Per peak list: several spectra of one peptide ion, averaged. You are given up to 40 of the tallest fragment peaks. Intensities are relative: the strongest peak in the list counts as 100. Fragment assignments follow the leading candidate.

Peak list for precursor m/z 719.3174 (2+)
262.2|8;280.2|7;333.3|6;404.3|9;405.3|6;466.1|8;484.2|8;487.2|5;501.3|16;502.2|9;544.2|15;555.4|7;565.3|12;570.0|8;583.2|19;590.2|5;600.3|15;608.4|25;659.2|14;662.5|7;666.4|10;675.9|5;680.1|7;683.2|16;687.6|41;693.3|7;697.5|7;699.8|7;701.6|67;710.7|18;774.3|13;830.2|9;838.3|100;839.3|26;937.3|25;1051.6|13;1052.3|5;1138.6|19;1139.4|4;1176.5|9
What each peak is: 262.2: y2, 333.3: y3, 404.3: y4, 484.2: b5-NH3, 501.3: b5, 570.0: y11++, 583.2: b6-NH3, 590.2: y6-H2O, 600.3: b6, 608.4: y6, 697.5: b7-H2O, 710.7: prec-H2O++, 830.2: b8, 838.3: y8, 839.3: y8 isotope, 937.3: y9, 1051.6: y10, 1138.6: y11, 1139.4: y11 isotope, 1176.5: b12
Call: LGESNVDDGM[Oxidation]AASR
How sure: secure
Formula: C55H92N18O25S | Calculated monoisotopic mass: 1436.6202 Da | Intensity explained: 57% | Source protein: Spindle pole body protein ppc89 (ppc89, Q10218) | Species: Schizosaccharomyces pombe | Order taken from the database: L1-E3, G9-M10, S13-R14

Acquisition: Sampled organism(s): Schizosaccharomyces pombe. Fragmentation mode: CID. Fragment tolerance: 0.5 m/z.